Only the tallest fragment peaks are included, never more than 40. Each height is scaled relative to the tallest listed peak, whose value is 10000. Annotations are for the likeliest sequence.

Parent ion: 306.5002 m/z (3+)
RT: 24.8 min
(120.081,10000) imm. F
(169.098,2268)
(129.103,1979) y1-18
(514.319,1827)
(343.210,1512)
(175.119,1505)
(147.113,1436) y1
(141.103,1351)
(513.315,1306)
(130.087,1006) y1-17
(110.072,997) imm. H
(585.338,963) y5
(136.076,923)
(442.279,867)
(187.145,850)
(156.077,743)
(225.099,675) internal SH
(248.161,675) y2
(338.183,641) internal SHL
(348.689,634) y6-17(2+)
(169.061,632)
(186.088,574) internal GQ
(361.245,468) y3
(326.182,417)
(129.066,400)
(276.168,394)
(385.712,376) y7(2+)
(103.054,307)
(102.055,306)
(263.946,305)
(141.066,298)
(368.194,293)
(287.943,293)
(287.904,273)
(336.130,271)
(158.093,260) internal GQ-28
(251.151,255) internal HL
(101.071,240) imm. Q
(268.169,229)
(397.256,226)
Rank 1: FGQSHLTK (confident, 99%)
Mods: none
Formula: C41H64N12O12
Monoisotopic mass: 916.4767 Da
Share of listed intensity explained: 54%
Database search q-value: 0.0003
Residues whose order the peaks leave open: G2-Q3, S4-H5

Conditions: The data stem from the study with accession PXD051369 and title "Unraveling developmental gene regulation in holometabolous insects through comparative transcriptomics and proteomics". Organism of origin: Bombyx mori. Experimental condition: material: whole animal; time: pupa, day 3 post-pupation; stage: pupa. The proteins had been digested by trypsin. The peptide ions were fragmented by HCD; the mass spectrometer was Orbitrap Exploris 480.